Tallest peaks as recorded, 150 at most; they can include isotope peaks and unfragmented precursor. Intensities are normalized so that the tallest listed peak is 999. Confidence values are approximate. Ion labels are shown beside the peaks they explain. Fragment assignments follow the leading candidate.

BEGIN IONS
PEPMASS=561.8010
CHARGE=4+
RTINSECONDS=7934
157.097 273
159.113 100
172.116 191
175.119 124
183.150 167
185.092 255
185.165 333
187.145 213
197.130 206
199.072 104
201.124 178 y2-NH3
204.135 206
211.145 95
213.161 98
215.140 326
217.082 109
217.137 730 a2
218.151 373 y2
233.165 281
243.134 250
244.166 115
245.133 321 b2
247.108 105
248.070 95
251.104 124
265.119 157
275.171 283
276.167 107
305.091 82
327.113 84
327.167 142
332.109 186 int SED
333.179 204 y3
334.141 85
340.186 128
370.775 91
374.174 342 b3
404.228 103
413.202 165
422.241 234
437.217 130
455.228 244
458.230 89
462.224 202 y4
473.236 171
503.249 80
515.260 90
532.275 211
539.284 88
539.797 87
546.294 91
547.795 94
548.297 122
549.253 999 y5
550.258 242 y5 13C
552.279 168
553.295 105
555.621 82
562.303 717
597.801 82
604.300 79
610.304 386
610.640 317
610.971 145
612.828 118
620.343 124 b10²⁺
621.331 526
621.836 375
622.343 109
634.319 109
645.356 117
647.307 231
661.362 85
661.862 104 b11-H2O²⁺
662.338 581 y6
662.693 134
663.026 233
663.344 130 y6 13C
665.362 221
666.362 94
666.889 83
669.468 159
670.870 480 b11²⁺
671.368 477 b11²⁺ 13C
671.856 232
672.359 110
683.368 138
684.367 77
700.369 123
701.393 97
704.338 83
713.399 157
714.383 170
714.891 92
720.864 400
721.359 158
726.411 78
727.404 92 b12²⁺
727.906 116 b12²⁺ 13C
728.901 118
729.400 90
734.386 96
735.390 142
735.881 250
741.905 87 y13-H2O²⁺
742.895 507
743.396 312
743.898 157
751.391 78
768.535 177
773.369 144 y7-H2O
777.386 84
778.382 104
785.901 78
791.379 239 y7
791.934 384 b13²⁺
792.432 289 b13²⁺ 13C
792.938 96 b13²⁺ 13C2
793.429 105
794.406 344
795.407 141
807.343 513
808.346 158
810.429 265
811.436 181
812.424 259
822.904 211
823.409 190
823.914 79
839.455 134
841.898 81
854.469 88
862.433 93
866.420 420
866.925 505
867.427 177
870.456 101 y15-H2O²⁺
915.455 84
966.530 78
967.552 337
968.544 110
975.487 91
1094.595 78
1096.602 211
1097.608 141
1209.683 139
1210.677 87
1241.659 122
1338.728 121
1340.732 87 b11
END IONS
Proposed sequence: MIEIEKPRIETIEISEDAK
Certainty: 0.99
Modified residues: none; Calculated mass: 2243.1719 Da; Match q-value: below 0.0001; Protein match: DNA-directed RNA polymerase subunit alpha (rpoA, P66705); Protein positions: 1-19; Order not shown by the fragments: M1-I2, I4-E10, A18-K19

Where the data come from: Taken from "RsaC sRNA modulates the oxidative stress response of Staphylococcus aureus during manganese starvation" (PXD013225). The origin of the sample is Staphylococcus aureus. The sample: material: cytoplasmic proteins; method: label-free nanoLC-MS/MS. Protease for the digest: trypsin.